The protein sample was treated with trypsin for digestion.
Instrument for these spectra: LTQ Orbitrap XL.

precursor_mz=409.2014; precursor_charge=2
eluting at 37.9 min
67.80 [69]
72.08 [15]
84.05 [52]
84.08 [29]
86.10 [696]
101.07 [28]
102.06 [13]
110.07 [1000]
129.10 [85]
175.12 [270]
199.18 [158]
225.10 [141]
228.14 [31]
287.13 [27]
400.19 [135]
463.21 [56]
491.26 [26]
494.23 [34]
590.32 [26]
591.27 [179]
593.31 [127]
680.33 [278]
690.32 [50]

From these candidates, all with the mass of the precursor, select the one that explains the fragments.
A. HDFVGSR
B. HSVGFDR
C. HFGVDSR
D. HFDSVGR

Option B: HSVGFDR. Match counts for b and y ions: 2 for A, 5 for B, 2 for C and 2 for D.

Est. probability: 98%
Fragment ions: V immonium = 72.08, H immonium = 110.07, y1+ = 175.12, b2+ = 225.10, parent-H2O++ = 400.19, y4+ = 494.23, y5+ = 593.31, y6+ = 680.33